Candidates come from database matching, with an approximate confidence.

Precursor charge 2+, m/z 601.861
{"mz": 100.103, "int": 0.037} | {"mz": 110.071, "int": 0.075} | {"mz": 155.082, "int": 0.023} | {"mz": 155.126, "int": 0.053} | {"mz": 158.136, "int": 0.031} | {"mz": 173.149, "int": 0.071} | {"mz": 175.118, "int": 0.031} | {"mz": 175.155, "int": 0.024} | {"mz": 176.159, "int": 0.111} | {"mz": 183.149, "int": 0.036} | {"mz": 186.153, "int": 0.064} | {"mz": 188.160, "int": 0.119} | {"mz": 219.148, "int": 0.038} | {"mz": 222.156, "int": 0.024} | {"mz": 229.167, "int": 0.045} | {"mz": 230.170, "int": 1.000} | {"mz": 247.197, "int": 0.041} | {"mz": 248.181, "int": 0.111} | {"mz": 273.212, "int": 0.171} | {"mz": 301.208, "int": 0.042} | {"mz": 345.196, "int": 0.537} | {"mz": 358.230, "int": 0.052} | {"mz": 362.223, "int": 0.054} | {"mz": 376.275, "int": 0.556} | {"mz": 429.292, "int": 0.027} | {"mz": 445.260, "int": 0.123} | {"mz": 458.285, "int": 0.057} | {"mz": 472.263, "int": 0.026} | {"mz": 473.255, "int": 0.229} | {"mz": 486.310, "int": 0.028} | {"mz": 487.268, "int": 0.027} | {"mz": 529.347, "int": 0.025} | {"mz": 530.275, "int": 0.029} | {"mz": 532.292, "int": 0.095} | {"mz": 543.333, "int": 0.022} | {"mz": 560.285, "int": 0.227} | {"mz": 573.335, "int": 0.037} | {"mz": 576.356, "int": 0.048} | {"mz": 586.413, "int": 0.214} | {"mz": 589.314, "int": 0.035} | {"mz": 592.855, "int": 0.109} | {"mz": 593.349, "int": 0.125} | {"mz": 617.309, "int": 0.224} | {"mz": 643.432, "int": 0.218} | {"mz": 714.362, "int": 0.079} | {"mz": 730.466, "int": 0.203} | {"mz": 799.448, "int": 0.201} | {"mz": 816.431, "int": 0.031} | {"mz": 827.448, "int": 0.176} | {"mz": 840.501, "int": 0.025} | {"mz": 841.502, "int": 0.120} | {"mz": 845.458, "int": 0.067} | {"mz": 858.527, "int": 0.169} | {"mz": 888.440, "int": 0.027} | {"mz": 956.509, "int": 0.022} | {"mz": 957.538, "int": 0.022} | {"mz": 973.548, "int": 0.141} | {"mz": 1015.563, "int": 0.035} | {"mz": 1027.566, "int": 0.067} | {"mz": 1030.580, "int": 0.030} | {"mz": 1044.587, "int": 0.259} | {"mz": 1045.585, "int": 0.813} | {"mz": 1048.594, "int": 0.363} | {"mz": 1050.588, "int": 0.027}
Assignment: (tmt)-DQSGPIK(tmt) (prob. 99%)
Modified residues: a TMT 6/10/11-plex tag on the N-terminus and a TMT 6/10/11-plex tag on K7 | Molecular formula: C47[13C]8H93N11[15N]2O16 | Calculated mass: 1201.7072 Da | Cleavages seen: 6 of 6 | Protein's organism: Equus caballus | Observed mass: 1201.707 Da
Identified fragments: [(155.082, "internal GP"), (230.170, "cleaved tag"), (345.196, "b1"), (376.275, "y1"), (445.260, "a2"), (473.255, "b2"), (532.292, "a3"), (560.285, "b3"), (586.413, "y3"), (589.314, "a4"), (592.855, "precursor-H2O++"), (593.349, "precursor-NH3++"), (617.309, "b4"), (643.432, "y4"), (714.362, "b5"), (730.466, "y5"), (799.448, "a6"), (827.448, "b6"), (841.502, "y6-NH3"), (858.527, "y6")]

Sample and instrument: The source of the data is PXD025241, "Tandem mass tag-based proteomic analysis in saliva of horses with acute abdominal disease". Material from Equus caballus was analysed. The sample: material: saliva; mixed conditions: acute abdominal disease and healthy horses with pooled internal standard. Proteins were proteolysed with trypsin. The instrument was Q Exactive Plus.